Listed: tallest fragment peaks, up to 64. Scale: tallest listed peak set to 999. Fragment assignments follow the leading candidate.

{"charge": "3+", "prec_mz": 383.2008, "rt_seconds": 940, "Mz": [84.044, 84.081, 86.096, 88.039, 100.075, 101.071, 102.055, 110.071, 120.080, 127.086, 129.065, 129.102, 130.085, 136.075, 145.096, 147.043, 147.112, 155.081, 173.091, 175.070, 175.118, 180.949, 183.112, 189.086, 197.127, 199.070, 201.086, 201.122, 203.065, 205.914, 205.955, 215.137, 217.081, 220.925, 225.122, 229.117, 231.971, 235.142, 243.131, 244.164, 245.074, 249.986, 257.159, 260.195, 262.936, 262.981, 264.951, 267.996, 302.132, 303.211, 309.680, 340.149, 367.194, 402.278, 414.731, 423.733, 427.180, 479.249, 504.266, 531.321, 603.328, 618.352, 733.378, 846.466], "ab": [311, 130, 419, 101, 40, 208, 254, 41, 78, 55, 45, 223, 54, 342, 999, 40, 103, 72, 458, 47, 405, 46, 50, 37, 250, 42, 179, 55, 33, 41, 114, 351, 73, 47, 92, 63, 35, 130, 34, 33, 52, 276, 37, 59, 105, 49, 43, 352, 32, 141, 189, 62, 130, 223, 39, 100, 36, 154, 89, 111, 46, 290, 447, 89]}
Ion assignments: a2 at 145.096, b2 at 173.091, y6 at 733.378, Imm-L/I at 86.096, y1 at 175.118, internal-EL-CO at 215.137, Imm-E-H2O at 84.044, y5 at 618.352, Imm-E at 102.055, y3 at 402.278, y5²⁺ at 309.680, internal-AE at 201.086, y8-H2O²⁺ at 479.249, y2 at 303.211, y6²⁺ at 367.194, Imm-K-NH3 at 84.081, y4 at 531.321, Imm-D at 88.039, y7²⁺ at 423.733, internal-EL-H2O at 225.122, y7 at 846.466, internal-SE at 217.081, b2-H2O at 155.081, internal-LD at 229.117, internal-LD-CO at 201.122, internal-DS-CO at 175.070, internal-SE-H2O at 199.070, y7-H2O²⁺ at 414.731, internal-SE-CO at 189.086, y4-H2O²⁺ at 257.159, internal-EL at 243.131, internal-DS at 203.065, b3 at 302.132
Peptide: TAELDSEVKR
Assignment confidence: 99%
Also possible: none
Modified residues: none
Theoretical neutral mass: 1146.5881 Da
Share of listed intensity explained: 66%
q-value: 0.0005
Species: Nitrospira moscoviensis
Precursor neutral mass: 1146.581 Da
Order taken from the database: T1-A2

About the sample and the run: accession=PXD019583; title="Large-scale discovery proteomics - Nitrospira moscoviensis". The sample comes from Nitrospira moscoviensis. Sample conditions: run type: fraction series; strain: M-1; genome: NZ_CP011801.1; material: cells; medium: NOB mineral salts medium with nitrite; setting: membrane bioreactor, steady state; extract: soluble protein fraction, high pH reversed-phase fractionated; fraction: high pH fraction 1. The sample was digested using trypsin. Spectrometer: Q Exactive.